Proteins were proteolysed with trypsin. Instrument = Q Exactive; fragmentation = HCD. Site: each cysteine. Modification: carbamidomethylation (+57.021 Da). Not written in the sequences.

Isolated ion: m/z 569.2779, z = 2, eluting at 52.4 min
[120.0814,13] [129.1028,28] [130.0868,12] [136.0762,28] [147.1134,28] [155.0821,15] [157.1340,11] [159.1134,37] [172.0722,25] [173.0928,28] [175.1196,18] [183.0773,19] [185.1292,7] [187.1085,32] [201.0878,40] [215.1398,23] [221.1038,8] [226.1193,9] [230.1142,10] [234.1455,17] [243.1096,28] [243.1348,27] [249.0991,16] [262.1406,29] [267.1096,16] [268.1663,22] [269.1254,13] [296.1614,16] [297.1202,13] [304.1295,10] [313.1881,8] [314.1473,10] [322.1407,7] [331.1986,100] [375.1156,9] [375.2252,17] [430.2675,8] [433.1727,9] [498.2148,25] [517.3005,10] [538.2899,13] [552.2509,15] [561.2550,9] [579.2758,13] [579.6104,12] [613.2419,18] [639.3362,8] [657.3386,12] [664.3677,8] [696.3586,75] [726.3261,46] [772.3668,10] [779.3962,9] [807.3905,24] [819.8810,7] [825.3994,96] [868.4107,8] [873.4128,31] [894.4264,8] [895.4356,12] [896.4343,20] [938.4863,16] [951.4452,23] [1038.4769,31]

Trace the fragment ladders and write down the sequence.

At charge 2+, a precursor m/z of 569.2779 gives a neutral mass of 1136.541 Da.

y series, C-terminal residue first, counted from water plus a proton (19.018):
y1 147.1134: +128.0956 = K
y2 234.1455: +87.0321 = S
y3 331.1986: +97.0531 = P
y4 430.2675: +99.0689 = V
y5 517.3005: +87.0330 = S
y6 664.3677: +147.0672 = F
y7 779.3962: +115.0285 = D
y8 894.4264: +115.0302 = D
y9 951.4452: +57.0188 = G
y10 1038.4769: +87.0317 = S
From the last y ion to the whole peptide (MH+): 99.07 = V

Calculated mass 1136.535 Da; matched peptide VSGDDFSVPSK.

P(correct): 0.99
Marked peaks:
y(3): 331.20
a(2): 159.11
b(2): 187.11
y(10): 1038.48
y(1)-H2O: 129.10
y(1): 147.11
y(9): 951.45
y(2): 234.15
F immonium: 120.08
y(1)-NH3: 130.09
y(5): 517.30
y(7): 779.40
int SGDD: 375.12
b(3)-H2O: 226.12
y(6): 664.37
y(3)-H2O: 313.19
y(4): 430.27
y(8): 894.43